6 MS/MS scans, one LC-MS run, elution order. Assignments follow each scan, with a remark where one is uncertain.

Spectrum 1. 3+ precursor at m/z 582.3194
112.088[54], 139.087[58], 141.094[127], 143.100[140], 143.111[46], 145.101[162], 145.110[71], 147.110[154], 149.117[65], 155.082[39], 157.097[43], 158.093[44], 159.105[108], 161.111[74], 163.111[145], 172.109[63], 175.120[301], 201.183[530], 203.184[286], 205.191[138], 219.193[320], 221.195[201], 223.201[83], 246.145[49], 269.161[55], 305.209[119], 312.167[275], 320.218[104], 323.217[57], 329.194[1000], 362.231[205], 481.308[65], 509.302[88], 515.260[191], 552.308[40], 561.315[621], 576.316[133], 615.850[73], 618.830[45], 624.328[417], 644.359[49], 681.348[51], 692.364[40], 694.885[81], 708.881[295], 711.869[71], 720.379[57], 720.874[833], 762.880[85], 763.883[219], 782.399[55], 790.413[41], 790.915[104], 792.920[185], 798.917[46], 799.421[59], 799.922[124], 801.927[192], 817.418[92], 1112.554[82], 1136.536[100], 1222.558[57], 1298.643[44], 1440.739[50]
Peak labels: -
First choice: unknown

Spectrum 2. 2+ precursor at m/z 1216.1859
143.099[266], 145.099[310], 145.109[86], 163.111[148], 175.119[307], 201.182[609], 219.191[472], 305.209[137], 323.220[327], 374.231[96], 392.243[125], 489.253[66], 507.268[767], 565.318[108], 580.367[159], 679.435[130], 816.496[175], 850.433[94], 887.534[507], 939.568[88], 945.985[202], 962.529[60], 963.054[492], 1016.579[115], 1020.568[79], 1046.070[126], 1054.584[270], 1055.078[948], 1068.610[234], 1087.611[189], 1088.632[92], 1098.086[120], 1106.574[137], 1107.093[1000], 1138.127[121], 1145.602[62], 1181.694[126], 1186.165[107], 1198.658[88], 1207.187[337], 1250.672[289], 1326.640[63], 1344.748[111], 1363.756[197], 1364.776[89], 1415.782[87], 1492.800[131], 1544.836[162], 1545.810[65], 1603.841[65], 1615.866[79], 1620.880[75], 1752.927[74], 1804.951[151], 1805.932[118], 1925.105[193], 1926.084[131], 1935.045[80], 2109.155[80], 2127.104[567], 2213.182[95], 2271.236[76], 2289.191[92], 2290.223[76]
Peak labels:
1250.672: y8
1363.756: y9 +L
1492.800: y10 +E
1925.105: y11 +K[iTRAQ8plex]
963.054: y11²⁺
1020.568: y12²⁺ +D
392.243: b1 +[iTRAQ8plex]-S
507.268: b2 +D
939.568: b3 +K[iTRAQ8plex]
1068.610: b4 +E
1181.694: b5 +L
1752.927: b10
1620.880: b9-NH3
1207.187: p-H2O²⁺
305.209: tag ion
First choice: [iTRAQ8plex]-SDK[iTRAQ8plex]ELEEVVDEVK[iTRAQ8plex] 55%

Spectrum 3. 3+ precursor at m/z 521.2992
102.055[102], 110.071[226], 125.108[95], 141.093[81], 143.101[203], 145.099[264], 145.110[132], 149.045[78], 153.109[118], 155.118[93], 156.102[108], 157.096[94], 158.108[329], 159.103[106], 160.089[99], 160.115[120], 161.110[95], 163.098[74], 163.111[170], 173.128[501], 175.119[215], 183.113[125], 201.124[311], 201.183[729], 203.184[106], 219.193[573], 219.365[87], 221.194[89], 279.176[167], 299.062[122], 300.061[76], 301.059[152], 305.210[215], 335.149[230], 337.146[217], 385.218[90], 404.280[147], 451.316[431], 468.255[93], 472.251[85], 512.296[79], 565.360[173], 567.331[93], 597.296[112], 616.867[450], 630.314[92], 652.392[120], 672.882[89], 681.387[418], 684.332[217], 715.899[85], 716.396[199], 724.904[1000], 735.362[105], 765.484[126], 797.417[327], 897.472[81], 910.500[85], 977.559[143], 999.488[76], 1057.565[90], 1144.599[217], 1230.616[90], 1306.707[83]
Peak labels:
451.316: y1 +K[iTRAQ8plex]
565.360: y2 +N
652.392: y3 +S
765.484: y4 +L
977.559: y6 +PD
567.331: y7²⁺ +R
616.867: y8²⁺ +V
681.387: y9²⁺ +E
724.904: y10²⁺ +S
201.124: b2 +LS
797.417: b7
910.500: b8 +L
672.882: y9-NH3²⁺
715.899: y10-H2O²⁺
716.396: y10-NH3²⁺
183.113: b2-H2O
173.128: a2
385.218: int(EVR)
468.255: int(VRPD)
472.251: int(SEVR)
102.055: imm(E)
305.210: tag ion
First choice: LSEVRPDLSNK[iTRAQ8plex] 99%

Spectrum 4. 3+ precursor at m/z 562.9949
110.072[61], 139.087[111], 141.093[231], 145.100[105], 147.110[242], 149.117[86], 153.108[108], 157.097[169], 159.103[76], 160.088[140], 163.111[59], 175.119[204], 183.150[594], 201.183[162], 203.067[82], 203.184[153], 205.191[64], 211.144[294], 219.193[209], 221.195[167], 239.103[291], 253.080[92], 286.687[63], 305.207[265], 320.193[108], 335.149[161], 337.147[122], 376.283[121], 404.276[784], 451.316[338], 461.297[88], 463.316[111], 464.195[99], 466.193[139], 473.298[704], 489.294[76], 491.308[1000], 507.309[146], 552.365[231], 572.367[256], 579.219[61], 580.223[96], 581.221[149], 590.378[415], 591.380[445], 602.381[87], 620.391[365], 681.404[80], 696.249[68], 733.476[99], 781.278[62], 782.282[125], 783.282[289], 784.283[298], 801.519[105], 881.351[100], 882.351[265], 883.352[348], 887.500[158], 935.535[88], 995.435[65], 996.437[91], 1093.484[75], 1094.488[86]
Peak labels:
451.316: y1 +K[iTRAQ8plex]
552.365: y2 +T
681.404: y3 +E
507.309: b2 +[iTRAQ8plex]-TT
620.391: b3 +L
733.476: b4 +I
935.535: b6 +SD
489.294: b2-H2O
602.381: b3-H2O
First choice: [iTRAQ8plex]-TTLISDAETK[iTRAQ8plex] 90%

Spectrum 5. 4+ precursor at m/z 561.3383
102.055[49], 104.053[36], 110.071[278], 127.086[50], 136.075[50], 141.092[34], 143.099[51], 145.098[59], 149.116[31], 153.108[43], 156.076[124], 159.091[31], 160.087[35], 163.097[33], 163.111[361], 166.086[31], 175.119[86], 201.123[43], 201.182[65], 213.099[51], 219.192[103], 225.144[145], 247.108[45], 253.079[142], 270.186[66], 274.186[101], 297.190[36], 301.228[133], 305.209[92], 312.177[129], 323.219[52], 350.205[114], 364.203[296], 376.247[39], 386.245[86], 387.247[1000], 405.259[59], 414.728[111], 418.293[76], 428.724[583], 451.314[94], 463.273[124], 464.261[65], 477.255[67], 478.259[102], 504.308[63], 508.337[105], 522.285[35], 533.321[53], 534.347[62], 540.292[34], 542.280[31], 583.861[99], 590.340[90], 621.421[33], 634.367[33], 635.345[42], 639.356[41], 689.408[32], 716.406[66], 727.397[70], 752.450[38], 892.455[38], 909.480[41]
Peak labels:
175.119: y1 +R
312.177: y2 +H
540.292: y4 +ID
639.356: y5 +V
752.450: y6 +L
376.247: b1 +[iTRAQ8plex]-A
504.308: b2 +Q
635.345: b3 +M
583.861: b5²⁺ +VK[iTRAQ8plex]
689.408: b8²⁺ +PGG
522.285: y4-H2O
716.406: b4-H2O
104.053: imm(M)
110.071: imm(H)
First choice: [iTRAQ8plex]-AQMVK[iTRAQ8plex]PGGILVIDHR 95%

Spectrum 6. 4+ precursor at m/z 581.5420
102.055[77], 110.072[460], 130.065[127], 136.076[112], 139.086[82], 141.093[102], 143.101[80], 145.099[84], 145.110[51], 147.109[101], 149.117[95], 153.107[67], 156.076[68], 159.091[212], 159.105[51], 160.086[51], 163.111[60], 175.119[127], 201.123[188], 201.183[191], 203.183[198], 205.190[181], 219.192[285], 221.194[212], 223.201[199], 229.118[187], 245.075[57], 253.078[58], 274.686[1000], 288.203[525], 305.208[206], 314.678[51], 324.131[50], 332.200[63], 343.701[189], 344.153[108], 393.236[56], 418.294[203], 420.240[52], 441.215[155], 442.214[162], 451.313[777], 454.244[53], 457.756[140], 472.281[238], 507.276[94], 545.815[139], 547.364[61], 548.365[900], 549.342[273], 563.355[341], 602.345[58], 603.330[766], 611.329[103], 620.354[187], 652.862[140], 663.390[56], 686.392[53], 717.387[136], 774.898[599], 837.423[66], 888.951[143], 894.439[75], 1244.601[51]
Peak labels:
175.119: y1 +R
288.203: y2 +L
611.329: y5 +HAD
837.423: y7 +PE
894.439: y8 +G
418.294: b1 +[iTRAQ8plex]-I
549.342: b2 +M
686.392: b3 +H
343.701: b3²⁺
393.236: b4²⁺ +V
457.756: b5²⁺ +E
324.131: int(HAD)
102.055: imm(E)
110.072: imm(H)
159.091: imm(W)
First choice: [iTRAQ8plex]-IMHVEVN[Deamidated]DWGPEHADLR 55% / [iTRAQ8plex]-IMHVEVNDWGPEHADLR at M+1 35%

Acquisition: The sample is from Penaeus vannamei. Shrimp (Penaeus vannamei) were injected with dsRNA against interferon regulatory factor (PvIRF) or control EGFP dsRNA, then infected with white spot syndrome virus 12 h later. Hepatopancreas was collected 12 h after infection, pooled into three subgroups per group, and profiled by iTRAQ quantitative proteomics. Experimental condition: material: hepatopancreas; treatment: white spot syndrome virus infection; time: 12 h post infection. Proteins were cut into peptides with trypsin. Instrument used: Q Exactive HF.